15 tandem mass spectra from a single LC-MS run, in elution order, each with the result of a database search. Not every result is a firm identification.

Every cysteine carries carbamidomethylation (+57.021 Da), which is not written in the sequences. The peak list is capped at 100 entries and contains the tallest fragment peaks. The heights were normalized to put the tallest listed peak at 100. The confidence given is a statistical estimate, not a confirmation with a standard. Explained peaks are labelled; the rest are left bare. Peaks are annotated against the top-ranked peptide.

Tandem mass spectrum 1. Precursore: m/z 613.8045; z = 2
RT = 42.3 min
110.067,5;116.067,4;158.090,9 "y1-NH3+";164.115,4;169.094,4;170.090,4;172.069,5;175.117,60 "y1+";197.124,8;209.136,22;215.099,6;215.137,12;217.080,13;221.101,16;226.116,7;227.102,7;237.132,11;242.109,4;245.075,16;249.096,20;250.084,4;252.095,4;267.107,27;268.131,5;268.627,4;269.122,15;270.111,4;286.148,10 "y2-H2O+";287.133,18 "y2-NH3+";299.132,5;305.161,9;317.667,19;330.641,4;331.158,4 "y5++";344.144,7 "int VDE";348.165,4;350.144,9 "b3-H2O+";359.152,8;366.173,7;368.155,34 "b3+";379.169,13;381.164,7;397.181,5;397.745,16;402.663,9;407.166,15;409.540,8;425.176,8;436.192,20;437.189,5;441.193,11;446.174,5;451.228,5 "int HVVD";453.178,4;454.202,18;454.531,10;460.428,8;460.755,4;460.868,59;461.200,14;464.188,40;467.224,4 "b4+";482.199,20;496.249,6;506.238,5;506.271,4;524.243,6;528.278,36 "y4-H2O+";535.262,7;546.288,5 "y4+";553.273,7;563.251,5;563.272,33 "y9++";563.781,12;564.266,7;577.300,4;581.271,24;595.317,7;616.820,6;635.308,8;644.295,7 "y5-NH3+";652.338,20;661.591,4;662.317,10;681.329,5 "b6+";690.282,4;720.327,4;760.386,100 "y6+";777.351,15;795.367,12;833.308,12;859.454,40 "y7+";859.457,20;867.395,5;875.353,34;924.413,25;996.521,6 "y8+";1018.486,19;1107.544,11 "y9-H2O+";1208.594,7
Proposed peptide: TEHVVDEIER
Estimated probability: 99%
PTMs: none | Residues the ladder does not order: E7-E9

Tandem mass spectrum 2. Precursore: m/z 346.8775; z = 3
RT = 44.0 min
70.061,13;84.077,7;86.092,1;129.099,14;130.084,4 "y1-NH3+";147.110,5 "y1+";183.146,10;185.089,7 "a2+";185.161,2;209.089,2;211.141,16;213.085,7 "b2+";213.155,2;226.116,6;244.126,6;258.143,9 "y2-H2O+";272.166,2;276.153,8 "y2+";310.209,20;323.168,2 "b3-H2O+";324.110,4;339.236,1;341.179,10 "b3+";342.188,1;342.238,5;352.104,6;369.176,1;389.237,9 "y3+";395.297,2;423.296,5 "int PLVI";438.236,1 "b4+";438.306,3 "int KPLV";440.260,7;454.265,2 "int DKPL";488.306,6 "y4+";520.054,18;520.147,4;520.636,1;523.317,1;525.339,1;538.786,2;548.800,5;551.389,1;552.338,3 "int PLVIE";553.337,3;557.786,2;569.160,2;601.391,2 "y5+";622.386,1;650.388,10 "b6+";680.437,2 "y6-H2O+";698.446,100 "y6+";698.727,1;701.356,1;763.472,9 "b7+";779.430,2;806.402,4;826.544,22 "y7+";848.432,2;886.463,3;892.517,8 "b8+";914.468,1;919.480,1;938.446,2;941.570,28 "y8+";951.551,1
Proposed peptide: PDKPLVIEK
Estimated probability: 99%
PTMs: none | Protein: Elongation factor 1-alpha (tuf, A0A1N5VKZ6) | Residues the ladder does not order: none

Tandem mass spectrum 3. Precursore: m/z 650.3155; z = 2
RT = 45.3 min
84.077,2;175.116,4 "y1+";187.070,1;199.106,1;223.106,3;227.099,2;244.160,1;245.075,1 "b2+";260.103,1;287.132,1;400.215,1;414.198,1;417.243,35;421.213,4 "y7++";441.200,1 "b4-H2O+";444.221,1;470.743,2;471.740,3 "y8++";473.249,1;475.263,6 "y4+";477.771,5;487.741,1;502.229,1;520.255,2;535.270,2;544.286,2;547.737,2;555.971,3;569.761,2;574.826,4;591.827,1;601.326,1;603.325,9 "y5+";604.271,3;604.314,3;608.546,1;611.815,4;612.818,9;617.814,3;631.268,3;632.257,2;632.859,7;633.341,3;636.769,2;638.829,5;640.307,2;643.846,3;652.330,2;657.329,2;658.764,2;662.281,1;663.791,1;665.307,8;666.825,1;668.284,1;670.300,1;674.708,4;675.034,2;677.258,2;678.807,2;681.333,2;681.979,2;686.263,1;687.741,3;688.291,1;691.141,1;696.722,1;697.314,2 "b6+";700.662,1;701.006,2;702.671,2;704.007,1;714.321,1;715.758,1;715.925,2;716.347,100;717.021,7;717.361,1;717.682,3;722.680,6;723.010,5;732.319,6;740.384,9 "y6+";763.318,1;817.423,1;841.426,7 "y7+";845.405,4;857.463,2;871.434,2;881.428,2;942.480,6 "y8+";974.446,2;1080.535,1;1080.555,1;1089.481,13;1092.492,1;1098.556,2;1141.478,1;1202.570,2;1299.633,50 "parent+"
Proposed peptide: EDITTHQSVNR
Estimated probability: 85%
PTMs: none | Protein: Adenylate kinase (adkA, A0A1N5VZU7) | Residues the ladder does not order: E1-D2, S8-N10

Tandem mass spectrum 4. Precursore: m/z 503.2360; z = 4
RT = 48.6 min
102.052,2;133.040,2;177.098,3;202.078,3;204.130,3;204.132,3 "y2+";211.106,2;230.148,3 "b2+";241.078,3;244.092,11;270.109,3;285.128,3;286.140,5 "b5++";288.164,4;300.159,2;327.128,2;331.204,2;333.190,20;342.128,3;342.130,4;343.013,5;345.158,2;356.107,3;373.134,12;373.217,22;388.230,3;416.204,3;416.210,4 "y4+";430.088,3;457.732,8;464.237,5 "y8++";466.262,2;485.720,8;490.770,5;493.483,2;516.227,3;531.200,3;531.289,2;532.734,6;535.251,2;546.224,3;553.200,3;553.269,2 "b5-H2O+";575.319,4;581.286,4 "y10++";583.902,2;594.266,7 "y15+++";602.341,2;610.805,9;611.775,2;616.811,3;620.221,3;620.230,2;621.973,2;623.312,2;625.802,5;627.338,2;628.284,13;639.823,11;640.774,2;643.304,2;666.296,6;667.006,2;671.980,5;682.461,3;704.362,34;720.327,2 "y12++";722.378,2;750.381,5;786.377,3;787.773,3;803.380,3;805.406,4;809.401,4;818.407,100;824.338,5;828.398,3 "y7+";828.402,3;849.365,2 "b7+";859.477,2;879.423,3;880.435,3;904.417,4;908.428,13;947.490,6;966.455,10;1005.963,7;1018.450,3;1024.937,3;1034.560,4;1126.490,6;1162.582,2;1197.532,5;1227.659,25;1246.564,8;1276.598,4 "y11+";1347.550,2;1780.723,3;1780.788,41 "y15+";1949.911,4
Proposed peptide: TKPEDYDYAVFHQPN[Deamidated]GK
Estimated probability: 60%

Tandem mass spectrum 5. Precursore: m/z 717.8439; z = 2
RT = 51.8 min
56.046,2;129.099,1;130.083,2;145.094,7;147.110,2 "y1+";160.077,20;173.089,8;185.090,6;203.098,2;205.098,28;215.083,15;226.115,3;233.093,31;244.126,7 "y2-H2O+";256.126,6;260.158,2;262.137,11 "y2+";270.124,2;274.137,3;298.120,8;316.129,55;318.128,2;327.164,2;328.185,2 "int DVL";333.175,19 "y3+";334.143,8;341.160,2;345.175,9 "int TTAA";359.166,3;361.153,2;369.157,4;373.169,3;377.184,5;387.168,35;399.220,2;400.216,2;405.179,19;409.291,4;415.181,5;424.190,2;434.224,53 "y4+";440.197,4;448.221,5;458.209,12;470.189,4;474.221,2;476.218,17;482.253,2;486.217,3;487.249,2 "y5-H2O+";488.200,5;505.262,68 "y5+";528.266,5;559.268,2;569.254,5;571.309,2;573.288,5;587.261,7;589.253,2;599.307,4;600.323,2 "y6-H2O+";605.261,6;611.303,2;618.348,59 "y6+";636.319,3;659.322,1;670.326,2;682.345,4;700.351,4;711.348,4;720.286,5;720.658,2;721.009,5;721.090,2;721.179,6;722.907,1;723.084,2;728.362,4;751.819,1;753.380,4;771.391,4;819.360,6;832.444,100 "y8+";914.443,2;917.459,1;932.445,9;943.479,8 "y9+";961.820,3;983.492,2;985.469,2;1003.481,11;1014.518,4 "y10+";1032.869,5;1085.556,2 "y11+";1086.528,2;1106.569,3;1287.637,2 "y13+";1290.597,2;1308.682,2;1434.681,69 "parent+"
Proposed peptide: M[Oxidation]TTAAE[Dehydrated]DVLATADK
Estimated probability: 50%
Next best: M[Oxidation]T[Dehydrated]TAAEDVLATADK (20%); M[Oxidation]TT[Dehydrated]AAEDVLATADK (20%)
Same sequence; the site is what is uncertain.
Protein: Glutamate dehydrogenase (CPM_1207, A0A1N5V2F4)

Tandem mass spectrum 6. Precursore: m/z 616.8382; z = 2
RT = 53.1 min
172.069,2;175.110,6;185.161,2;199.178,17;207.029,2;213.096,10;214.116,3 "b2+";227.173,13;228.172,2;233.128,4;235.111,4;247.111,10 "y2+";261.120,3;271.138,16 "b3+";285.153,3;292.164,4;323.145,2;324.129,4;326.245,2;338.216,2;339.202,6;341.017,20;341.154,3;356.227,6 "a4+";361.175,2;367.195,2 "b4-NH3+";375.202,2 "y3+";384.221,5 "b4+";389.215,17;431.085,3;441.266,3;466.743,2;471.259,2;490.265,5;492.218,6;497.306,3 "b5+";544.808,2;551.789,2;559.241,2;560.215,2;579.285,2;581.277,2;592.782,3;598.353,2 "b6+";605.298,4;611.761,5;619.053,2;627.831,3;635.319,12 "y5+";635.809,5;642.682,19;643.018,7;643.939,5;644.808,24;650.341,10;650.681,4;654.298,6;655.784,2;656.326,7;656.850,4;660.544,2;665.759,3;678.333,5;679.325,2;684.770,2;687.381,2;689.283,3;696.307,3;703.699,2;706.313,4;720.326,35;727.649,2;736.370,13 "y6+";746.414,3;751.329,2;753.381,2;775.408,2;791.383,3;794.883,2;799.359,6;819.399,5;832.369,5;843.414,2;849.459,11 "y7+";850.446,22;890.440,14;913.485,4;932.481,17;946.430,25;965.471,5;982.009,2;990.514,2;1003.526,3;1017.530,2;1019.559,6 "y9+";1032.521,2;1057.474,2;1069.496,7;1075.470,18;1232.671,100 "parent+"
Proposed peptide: VNGIITPYKPM
Estimated probability: 85%
PTMs: none | Protein: S-adenosylmethionine synthetase (CPM_0006, A0A1N5RYP3) | Residues the ladder does not order: V1-N2, P7-Y8, P10-M11

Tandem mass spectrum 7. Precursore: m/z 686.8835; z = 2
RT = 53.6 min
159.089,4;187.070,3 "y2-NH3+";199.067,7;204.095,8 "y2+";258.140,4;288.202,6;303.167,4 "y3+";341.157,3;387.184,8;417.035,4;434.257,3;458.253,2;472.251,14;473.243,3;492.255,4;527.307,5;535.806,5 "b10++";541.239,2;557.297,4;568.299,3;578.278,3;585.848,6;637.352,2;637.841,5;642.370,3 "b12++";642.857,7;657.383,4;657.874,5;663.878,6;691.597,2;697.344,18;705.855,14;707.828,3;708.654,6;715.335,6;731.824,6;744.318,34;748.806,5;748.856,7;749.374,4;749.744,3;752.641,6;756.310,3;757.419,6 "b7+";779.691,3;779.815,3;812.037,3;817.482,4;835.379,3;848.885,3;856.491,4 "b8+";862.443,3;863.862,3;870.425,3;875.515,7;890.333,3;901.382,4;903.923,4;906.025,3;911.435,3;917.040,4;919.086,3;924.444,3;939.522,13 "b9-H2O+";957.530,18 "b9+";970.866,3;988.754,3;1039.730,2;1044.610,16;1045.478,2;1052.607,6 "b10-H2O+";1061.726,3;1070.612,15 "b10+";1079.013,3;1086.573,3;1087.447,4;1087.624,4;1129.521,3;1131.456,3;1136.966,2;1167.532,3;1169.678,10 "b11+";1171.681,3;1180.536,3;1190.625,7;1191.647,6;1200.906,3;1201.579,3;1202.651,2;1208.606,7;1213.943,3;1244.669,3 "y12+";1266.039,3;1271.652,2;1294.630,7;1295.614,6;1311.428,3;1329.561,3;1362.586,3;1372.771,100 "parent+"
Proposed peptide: KLLEGESVTIVNA
Estimated probability: 99%
PTMs: none | Protein: Large ribosomal subunit protein uL13 (rpl13, A0A1N5VR19) | Residues the ladder does not order: L2-S7

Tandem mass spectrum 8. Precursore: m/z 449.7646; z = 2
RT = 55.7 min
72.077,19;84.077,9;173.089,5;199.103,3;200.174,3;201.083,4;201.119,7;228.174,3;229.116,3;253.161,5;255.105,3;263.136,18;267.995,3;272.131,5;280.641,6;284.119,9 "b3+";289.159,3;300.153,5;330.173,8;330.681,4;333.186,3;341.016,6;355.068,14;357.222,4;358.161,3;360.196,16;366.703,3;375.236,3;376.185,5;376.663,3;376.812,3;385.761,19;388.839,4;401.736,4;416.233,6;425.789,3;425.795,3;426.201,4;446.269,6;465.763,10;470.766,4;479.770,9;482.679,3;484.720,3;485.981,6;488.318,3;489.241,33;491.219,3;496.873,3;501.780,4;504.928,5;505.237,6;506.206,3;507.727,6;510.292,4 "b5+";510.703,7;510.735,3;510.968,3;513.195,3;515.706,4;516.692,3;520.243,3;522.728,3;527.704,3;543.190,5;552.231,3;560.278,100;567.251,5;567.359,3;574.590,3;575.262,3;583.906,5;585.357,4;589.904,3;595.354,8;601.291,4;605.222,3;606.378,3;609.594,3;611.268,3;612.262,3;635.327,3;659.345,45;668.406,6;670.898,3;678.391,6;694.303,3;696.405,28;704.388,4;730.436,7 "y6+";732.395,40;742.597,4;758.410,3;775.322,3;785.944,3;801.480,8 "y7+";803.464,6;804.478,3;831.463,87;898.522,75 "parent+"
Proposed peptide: PADLLIEK
Estimated probability: 30%

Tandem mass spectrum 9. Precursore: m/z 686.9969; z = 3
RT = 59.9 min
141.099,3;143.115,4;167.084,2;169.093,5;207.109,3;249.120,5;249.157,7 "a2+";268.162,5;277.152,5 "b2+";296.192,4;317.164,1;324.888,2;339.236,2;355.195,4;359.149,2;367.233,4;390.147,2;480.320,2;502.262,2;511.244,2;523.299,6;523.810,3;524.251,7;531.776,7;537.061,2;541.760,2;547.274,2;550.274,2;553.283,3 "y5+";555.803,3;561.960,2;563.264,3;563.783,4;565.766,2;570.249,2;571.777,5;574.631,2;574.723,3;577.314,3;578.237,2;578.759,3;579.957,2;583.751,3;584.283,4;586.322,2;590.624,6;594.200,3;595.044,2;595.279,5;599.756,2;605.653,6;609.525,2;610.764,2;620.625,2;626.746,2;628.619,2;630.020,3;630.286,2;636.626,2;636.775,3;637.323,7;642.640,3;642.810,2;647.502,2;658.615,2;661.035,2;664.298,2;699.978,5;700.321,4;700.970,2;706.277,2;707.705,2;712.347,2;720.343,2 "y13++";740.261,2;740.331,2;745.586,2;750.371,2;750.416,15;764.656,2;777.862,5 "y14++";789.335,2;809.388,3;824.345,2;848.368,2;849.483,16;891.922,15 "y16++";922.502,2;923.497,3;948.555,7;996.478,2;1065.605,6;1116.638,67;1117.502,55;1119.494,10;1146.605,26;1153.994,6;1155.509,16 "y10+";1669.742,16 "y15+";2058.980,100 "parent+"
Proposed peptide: YLIDN[Deamidated]GVKPEDFNSFGSR
Estimated probability: 50%

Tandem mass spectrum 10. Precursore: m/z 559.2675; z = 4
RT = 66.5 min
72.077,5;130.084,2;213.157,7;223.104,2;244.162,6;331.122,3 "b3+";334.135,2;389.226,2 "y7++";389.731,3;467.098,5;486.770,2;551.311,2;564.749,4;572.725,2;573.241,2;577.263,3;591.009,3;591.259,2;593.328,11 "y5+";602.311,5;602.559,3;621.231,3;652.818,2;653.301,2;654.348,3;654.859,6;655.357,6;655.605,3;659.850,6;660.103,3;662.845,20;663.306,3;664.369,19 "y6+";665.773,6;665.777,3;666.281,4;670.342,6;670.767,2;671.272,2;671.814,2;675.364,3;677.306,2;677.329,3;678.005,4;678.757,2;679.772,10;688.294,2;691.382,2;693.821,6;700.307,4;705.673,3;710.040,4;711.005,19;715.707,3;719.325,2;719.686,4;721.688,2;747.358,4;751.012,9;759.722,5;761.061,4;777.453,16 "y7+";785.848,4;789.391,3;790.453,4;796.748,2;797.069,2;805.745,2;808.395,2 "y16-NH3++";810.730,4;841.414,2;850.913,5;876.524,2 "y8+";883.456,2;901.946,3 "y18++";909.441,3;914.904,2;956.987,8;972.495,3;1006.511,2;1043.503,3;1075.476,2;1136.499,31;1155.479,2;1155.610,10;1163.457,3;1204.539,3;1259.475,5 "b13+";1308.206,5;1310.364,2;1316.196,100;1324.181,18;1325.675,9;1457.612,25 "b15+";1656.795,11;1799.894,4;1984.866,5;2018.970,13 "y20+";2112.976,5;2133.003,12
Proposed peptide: SQDTAVGDGTTTSVVLAGEFLK, carrying a calcium ion in place of two protons (+37.947 Da) at an undetermined site
Estimated probability: 40%

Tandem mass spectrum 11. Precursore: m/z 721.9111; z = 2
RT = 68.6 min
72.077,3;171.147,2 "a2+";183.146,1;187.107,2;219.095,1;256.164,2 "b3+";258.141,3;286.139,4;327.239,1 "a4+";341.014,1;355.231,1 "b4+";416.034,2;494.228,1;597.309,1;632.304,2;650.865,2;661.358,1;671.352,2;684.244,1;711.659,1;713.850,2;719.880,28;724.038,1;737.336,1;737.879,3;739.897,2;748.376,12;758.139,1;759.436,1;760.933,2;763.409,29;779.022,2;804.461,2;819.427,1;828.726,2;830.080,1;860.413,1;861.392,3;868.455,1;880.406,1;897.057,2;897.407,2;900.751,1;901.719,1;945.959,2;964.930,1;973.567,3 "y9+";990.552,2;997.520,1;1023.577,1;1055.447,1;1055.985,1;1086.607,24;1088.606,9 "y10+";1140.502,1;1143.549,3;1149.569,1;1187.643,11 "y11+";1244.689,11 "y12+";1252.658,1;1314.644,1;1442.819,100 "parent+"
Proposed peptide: VVGVN[Deamidated]GISLSELVR
Estimated probability: 50%

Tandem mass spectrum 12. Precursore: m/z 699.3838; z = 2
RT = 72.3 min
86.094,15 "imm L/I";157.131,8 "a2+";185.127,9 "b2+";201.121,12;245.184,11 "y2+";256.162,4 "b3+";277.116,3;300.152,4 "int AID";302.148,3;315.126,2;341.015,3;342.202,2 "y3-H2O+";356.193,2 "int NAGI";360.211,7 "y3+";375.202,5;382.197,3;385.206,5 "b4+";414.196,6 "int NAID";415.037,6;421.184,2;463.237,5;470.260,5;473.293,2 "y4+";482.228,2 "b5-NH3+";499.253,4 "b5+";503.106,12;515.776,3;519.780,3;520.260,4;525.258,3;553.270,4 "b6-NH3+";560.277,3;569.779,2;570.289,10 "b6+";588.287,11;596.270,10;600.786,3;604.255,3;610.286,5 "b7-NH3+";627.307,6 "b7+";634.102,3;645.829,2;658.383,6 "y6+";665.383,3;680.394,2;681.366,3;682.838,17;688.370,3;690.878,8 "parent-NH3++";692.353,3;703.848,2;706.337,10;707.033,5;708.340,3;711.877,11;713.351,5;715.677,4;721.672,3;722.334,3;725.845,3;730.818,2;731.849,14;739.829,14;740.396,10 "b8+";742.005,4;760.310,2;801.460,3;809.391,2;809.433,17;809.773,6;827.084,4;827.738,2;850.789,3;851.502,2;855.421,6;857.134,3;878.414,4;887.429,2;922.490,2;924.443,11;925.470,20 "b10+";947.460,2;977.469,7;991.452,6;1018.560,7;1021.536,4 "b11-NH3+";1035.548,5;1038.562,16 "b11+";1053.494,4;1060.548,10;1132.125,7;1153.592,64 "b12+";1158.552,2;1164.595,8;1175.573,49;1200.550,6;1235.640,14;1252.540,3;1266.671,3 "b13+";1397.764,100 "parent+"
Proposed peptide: ALAENAGINAIDIL
Estimated probability: 99%
PTMs: none | Residues the ladder does not order: A1-L2, N9-A10

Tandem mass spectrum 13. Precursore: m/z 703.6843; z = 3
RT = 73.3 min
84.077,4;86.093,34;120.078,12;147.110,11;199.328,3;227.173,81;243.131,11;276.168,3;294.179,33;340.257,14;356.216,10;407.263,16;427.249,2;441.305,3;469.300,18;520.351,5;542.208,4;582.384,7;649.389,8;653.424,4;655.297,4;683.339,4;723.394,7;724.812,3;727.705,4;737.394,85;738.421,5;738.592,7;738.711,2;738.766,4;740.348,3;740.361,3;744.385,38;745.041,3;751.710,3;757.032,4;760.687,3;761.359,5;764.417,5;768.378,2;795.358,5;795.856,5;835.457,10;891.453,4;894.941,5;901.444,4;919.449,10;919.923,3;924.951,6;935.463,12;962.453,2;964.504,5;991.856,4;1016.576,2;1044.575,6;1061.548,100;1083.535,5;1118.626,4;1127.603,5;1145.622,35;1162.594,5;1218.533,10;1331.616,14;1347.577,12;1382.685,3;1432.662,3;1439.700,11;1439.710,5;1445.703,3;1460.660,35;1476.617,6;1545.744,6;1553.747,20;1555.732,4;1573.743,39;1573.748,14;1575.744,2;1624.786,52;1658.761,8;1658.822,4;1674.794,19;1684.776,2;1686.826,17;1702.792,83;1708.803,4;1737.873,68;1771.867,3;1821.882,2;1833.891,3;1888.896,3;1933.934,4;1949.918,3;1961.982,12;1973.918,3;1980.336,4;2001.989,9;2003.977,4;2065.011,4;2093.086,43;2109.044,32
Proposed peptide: no peptide assigned

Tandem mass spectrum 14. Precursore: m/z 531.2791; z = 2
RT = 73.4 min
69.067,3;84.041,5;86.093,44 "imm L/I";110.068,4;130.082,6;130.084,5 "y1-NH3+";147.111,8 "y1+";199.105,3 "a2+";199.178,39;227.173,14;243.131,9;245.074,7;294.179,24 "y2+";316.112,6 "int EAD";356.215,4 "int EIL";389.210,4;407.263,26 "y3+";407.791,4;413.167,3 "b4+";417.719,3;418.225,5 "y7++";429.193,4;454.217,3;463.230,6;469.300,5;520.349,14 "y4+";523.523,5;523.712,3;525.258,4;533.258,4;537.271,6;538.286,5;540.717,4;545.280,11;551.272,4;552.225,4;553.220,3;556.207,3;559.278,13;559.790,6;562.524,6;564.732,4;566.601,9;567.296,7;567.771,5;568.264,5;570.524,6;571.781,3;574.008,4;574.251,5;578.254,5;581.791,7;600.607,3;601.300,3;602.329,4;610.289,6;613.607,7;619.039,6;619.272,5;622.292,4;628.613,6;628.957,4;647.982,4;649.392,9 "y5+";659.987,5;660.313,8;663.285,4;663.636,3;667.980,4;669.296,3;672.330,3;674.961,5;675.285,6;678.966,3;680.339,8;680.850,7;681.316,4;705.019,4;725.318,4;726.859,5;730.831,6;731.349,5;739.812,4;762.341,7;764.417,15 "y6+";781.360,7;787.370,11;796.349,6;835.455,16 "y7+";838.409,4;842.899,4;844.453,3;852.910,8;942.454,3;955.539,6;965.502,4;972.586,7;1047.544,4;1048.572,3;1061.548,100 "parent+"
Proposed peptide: PEADEILFK
Estimated probability: 99%
PTMs: none | Protein: Glutamate dehydrogenase (CPM_1207, A0A1N5V2F4) | Residues the ladder does not order: P1-E2

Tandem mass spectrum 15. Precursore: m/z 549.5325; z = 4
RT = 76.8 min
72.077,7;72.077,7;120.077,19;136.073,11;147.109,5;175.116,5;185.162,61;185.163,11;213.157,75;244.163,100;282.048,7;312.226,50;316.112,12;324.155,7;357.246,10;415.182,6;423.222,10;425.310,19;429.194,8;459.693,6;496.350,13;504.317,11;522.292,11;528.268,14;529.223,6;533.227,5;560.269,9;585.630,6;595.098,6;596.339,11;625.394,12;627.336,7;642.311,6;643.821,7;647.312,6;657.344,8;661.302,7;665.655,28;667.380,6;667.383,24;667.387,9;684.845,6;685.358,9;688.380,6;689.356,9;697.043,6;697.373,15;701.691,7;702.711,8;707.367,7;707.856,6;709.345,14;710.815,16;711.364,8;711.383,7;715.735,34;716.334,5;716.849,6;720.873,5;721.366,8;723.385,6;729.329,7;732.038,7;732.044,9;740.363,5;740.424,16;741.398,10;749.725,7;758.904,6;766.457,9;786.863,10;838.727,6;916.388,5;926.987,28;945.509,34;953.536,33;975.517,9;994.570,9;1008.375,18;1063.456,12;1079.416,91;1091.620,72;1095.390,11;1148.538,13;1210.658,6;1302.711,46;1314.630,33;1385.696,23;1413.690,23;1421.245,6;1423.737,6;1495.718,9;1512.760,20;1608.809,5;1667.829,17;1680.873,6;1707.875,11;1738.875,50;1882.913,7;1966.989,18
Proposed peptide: no reliable match

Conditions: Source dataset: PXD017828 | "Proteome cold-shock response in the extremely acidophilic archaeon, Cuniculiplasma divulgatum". Origin (species): Cuniculiplasma divulgatum. Sample conditions: strain: S5 (JCM 30642T); material: cells; medium: modified DSMZ medium 88. Proteins were cut into peptides with trypsin.